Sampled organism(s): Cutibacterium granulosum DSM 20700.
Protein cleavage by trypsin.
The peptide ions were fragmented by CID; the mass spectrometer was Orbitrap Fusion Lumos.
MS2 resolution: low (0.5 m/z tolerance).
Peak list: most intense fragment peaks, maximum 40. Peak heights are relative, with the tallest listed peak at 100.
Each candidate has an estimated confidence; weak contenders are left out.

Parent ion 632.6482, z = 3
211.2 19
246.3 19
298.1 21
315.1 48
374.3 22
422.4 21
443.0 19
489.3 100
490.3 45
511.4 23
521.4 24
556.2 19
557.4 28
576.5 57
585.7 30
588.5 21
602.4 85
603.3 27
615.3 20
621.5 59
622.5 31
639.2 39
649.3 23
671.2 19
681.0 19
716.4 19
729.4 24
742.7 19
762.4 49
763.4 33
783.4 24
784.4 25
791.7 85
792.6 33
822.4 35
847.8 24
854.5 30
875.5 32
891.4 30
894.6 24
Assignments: 246.3 is y2, 374.3 is y3, 489.3 is y4, 602.4 is y5, 875.5 is y7, 557.4 is b5, 729.4 is b7, 511.4 is b9++, 211.2 is b2-NH3, 490.3 is y4 isotope, 603.3 is y5 isotope
Peptide: ARESIATYESWLDQAR - almost certain, 99%
Mods: none; Molecular formula: C82H126N24O28; Theoretical neutral mass: 1894.9173 Da; Precursor error: +2.9 ppm; Bond coverage: 7 of 15; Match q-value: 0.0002; Measured neutral mass: 1894.923 Da